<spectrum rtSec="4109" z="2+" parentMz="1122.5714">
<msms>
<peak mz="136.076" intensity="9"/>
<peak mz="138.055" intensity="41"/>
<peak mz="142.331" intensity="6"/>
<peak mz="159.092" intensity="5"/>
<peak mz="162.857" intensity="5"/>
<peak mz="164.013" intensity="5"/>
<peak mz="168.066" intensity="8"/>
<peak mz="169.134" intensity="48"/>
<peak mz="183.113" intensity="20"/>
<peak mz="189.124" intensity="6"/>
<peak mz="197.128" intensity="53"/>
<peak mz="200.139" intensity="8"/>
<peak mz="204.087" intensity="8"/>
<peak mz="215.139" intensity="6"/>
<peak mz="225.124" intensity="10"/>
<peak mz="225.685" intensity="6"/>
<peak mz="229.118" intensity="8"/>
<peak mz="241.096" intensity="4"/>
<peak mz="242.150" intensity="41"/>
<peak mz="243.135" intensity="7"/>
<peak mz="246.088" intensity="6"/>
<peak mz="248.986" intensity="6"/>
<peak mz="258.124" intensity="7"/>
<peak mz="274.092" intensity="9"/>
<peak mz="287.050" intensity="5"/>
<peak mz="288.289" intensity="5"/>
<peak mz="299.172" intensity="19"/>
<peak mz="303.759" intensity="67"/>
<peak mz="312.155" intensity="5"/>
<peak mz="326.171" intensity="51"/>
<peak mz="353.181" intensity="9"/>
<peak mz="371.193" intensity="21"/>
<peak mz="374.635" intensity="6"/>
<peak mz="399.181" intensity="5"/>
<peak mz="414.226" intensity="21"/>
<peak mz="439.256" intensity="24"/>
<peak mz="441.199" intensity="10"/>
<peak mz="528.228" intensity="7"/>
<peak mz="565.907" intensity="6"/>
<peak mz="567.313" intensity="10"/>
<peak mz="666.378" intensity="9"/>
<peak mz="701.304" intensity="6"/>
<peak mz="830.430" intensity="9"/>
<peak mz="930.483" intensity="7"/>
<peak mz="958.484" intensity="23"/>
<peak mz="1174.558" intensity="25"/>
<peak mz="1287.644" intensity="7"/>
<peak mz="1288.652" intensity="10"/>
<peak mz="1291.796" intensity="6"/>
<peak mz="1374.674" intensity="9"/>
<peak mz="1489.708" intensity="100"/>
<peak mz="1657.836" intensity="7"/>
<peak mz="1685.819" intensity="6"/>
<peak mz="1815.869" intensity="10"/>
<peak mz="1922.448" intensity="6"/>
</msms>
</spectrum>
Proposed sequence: AWRPTAFQSELSDPVELQVA (prob. 99%)
Modified residues: none
Matched intensity: 47%
Bonds covered: 10 of 19
Protein match: Alpha-1-B glycoprotein (A1BG, F6VJR6)
Precursor neutral mass: 2243.128 Da
Peak annotations: 159.092 = imm. W, 189.124 = y2, 258.124 = b2, 299.172 = y3-H2O, 312.155 = int DPV, 326.171 = int PVE, 353.181 = int ELQ-H2O, 371.193 = int ELQ, 414.226 = b3, 439.256 = int PVEL, 441.199 = int DPVE, 567.313 = int PVELQ, 666.378 = int PVELQV, 830.430 = b7, 958.484 = b8, 1174.558 = b10, 1287.644 = b11, 1288.652 = b11 isotope, 1374.674 = b12, 1489.708 = b13, 1657.836 = a15, 1685.819 = b15

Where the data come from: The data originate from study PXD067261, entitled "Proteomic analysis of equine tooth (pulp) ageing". The material is from Equus caballus. Sample conditions: material: dental pulp of cheek tooth; extract: guanidine hydrochloride extract. Protease: trypsin. What were the spectra measured on? Q Exactive HF.